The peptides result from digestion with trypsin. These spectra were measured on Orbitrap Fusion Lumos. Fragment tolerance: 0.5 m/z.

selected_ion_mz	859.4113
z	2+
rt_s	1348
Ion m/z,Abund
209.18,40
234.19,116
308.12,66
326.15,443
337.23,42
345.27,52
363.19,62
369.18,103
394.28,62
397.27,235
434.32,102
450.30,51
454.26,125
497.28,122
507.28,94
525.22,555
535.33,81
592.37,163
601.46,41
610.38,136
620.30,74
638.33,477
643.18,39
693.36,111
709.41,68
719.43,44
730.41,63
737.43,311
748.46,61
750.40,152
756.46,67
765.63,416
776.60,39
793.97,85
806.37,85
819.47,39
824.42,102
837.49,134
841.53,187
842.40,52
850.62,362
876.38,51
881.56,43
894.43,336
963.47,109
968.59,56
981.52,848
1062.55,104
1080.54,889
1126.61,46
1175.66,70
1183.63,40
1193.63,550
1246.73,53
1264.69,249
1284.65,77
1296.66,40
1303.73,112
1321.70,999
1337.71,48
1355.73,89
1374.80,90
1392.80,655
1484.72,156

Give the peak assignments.
234.19 [y2], 363.19 [y3], 434.32 [y4], 535.33 [y5], 592.37 [y6], 693.36 [y7], 750.40 [y8], 837.49 [y9], 894.43 [y10], 981.52 [y11], 1080.54 [y12], 1193.63 [y13], 1264.69 [y14], 1321.70 [y15], 1392.80 [y16], 765.63 [y17++], 793.97 [y18++], 326.15 [b3], 397.27 [b4], 454.26 [b5], 525.22 [b6], 638.33 [b7], 737.43 [b8], 824.42 [b9], 881.56 [b10], 968.59 [b11], 1126.61 [b13], 1183.63 [b14], 1284.65 [b15], 1355.73 [b16], 1484.72 [b17], 345.27 [y3-H2O], 819.47 [y9-H2O], 876.38 [y10-H2O], 963.47 [y11-H2O], 1062.55 [y12-H2O], 1175.66 [y13-H2O], 1246.73 [y14-H2O], 1303.73 [y15-H2O], 1374.80 [y16-H2O], 756.46 [y17-H2O++], 308.12 [b3-H2O], 507.28 [b6-H2O], 620.30 [b7-H2O], 719.43 [b8-H2O], 806.37 [b9-H2O], 1337.71 [b16-H2O], 369.18 [a4], 497.28 [a6], 610.38 [a7], 709.41 [a8], 850.62 [precursor-H2O++]

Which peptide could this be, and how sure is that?
MGHAGAIVSGSGTGTAESK
Posterior probability: 0.99

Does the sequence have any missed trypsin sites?
Missed sites: 0.